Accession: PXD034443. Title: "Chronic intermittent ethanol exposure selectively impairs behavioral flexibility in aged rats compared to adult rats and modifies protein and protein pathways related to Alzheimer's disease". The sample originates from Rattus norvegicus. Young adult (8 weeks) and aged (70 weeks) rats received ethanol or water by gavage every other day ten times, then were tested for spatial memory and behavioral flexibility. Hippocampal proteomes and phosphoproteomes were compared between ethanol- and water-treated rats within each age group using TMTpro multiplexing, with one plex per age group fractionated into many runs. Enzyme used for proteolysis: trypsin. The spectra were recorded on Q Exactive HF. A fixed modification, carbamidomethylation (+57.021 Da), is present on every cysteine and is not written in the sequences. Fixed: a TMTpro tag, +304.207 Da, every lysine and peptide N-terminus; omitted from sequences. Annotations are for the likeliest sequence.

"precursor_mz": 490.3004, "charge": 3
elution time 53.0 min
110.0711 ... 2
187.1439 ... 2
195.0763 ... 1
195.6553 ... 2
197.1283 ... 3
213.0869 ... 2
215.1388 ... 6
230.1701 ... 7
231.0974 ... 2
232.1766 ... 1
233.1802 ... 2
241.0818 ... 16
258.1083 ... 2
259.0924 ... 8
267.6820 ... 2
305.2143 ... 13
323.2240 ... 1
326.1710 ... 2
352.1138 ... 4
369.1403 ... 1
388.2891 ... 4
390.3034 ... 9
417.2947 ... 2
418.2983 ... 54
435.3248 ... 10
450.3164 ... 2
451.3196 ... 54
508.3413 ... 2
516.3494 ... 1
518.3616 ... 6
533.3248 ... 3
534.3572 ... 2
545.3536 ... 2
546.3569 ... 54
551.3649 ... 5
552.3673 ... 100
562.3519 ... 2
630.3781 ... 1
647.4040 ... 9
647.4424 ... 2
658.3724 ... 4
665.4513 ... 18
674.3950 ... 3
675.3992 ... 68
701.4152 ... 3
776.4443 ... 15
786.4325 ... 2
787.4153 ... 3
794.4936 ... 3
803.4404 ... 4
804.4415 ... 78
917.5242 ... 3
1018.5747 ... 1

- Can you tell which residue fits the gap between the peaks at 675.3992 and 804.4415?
  For a gap of 129.0423, the match is glutamate (E), with residue mass 129.0426.

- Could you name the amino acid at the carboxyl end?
  Lysine, symbol K.

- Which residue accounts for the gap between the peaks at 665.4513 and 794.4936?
  The step is 129.0423; glutamate (E) has residue mass 129.0426 and matches it.

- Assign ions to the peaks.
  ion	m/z
y1	451.32
y2	552.37
y3	665.45
y4	794.49
b1	418.30
b2	546.36
b3	675.40
b4	804.44
b5	917.52
b6	1018.57
y2-H2O	534.36
y2-H2O²⁺	267.68
y3-H2O	647.44
b3-NH3	658.37
b4-H2O	786.43
b4-NH3	787.42
a1	390.30
a2	518.36
a3	647.40
a4	776.44
IT-CO internal	187.14
IT-H2O internal	197.13
IT internal	215.14
EE-CO internal	231.10
EE-H2O internal	241.08
QE internal	258.11
EE internal	259.09
whole tag	305.21

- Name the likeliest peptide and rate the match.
  LQEEITK (90%); else LQEELTK (5%)

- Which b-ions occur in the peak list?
  b1, b2, b3, b4, b5 and b6.

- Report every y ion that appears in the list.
  y1, y2, y3 and y4.